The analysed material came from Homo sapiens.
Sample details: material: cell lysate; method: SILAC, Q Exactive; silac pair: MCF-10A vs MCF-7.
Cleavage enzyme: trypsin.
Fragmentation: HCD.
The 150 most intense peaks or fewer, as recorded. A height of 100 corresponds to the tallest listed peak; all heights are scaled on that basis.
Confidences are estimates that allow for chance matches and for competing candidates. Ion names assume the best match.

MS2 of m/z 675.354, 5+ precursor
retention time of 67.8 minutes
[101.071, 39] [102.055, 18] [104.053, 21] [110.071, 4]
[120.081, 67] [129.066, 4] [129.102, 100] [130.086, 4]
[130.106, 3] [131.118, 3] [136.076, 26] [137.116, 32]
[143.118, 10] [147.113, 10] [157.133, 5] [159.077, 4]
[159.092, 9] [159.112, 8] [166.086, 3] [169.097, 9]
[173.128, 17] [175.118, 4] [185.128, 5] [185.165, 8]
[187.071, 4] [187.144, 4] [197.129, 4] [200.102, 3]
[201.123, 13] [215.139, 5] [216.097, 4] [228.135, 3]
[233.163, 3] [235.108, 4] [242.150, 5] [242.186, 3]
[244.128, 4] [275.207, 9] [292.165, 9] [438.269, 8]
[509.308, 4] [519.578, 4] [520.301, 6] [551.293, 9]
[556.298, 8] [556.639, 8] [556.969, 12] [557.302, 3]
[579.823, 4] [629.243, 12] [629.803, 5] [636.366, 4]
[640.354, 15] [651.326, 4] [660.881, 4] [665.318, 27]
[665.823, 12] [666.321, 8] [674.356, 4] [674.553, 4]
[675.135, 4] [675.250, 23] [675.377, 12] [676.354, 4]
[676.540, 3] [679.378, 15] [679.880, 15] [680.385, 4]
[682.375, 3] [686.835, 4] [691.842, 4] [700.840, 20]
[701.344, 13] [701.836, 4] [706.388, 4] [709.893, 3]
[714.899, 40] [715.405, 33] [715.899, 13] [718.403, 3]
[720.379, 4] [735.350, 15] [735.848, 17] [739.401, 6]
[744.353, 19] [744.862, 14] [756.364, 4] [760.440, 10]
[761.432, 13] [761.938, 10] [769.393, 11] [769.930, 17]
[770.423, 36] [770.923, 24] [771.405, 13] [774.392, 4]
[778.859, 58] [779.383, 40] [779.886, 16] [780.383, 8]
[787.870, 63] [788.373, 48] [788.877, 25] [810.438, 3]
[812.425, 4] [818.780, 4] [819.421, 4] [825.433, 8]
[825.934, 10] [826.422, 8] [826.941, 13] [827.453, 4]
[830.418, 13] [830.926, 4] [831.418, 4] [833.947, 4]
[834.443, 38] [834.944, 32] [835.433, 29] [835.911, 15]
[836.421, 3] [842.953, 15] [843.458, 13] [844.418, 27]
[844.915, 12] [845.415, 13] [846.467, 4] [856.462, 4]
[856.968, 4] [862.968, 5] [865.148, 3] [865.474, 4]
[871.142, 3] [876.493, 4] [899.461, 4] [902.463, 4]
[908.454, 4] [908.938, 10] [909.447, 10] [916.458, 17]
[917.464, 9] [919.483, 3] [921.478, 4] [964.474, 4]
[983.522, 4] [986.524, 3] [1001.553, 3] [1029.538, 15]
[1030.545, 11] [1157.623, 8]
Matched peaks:
mz,ion
147.113,y1 +K
275.207,y2 +K
438.269,y3 +Y
509.308,y4 +A
640.354,y5 +M
769.393,y6 +E
916.458,y7 +F
1029.538,y8 +L
1157.623,y9 +K
679.378,y11^2+ +SL
714.899,y12^2+ +A
842.953,y14^2+ +QQ
986.524,y17^2+ +SSL
244.128,b2 +KD
166.086,b3^2+ +S
629.803,b11^2+
665.318,b12^2+ +A
700.840,b13^2+ +A
744.353,b14^2+ +S
787.870,b15^2+ +S
844.418,b16^2+ +L
908.454,b17^2+ +Q
819.421,b23^3+
129.102,y1-H2O
130.086,y1-NH3
706.388,y12-NH3^2+
769.930,y13-H2O^2+
770.423,y13-NH3^2+
833.947,y14-H2O^2+
834.443,y14-NH3^2+
691.842,b13-H2O^2+
735.350,b14-H2O^2+
735.848,b14-NH3^2+
778.859,b15-H2O^2+
835.911,b16-NH3^2+
159.077,internal TG
173.128,internal SL-CO
187.071,internal GE
200.102,internal QA
201.123,internal SL
228.135,internal NI
235.108,internal AY
242.150,internal LQ
242.186,internal LK
292.165,internal YK
101.071,imm. Q
102.055,imm. E
104.053,imm. M
120.081,imm. F
136.076,imm. Y
130.106,y1-H2O M+1
665.823,b12^2+ M+1
666.321,b12^2+ M+2
679.880,y11^2+ M+1
680.385,y11^2+ M+2
701.344,b13^2+ M+1
715.405,y12^2+ M+1
770.923,y13-NH3^2+ M+1
788.373,b15^2+ M+1
788.877,b15^2+ M+2
834.944,y14-NH3^2+ M+1
843.458,y14^2+ M+1
844.915,b16^2+ M+1
845.415,b16^2+ M+2
917.464,y7 M+1
1030.545,y8 M+1
Sequences that fit:
* KDSETGENIRQAASSLQQASLKLFEMAYKK as its M+1 isotope, probability 90%
Chemical formula: C145H239N41O49S
Monoisotopic mass: 3370.7191 Da
Share of listed intensity explained: 66%
Stretches of unproven order: K1-D2, E4-Q11, S20-L21